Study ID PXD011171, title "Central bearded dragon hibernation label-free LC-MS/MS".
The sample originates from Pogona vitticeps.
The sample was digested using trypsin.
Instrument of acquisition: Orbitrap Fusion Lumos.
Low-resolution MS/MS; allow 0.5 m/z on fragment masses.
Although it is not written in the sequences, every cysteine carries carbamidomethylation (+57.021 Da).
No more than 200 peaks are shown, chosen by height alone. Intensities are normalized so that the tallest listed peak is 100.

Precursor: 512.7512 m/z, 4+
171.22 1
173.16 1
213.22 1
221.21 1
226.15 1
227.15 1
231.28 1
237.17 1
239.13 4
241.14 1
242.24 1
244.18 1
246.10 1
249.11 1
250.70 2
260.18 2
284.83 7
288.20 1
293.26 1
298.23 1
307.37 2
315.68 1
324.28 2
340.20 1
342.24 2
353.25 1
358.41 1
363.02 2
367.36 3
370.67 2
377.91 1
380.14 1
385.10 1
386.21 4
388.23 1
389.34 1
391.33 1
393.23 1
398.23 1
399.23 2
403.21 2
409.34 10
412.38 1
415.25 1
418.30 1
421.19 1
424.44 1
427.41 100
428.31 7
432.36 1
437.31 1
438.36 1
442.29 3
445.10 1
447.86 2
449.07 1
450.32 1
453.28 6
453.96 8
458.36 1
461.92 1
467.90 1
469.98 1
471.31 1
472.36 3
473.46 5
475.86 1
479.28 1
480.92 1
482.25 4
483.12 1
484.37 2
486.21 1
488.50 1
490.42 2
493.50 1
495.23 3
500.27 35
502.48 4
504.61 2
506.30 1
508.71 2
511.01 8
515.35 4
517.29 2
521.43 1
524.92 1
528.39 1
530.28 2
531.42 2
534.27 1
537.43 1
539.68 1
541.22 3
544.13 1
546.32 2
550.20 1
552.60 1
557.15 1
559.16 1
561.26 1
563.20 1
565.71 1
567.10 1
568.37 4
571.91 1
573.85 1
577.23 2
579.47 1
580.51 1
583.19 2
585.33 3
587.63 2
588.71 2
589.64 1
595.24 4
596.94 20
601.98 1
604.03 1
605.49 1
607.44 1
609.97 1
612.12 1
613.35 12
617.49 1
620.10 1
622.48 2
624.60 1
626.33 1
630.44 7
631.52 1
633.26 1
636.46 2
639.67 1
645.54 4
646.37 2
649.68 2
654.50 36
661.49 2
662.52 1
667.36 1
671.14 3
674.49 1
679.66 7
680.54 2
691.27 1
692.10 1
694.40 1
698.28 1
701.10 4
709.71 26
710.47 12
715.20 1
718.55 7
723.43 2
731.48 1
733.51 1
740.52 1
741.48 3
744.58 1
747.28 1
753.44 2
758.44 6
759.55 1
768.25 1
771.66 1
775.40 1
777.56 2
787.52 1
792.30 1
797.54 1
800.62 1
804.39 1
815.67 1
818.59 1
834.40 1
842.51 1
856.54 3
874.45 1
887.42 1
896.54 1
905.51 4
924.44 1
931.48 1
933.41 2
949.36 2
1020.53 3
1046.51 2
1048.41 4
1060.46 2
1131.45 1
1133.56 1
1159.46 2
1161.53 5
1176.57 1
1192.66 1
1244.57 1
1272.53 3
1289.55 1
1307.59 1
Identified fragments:
515.35: y4
630.44: y5 +D
758.44: y6 +Q
453.28: y7++ +F
1020.53: y8 +D
568.37: y9++ +D
596.94: y10++ +G
654.50: y11++ +D
718.55: y12++ +Q
239.13: b2 +HT
386.21: b3 +F
500.27: b4 +N
250.70: b4++
613.35: b5 +I
856.54: b7 +QD
482.25: b4-H2O
595.24: b5-H2O
1272.53: b11-H2O
585.33: a5
709.71: b12++ or y12-H2O++
483.12: b4-H2O isotope
631.52: y5 isotope
759.55: y6 isotope
Call: HTFNIQDGDDFQDRVLK (very high)
Modified residues: none
Molecular formula: C89H134N26O30
Mass error: -0.1 ppm
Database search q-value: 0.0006
Taxon: Pogona vitticeps
Order not shown by the fragments: H1-T2, R14-K17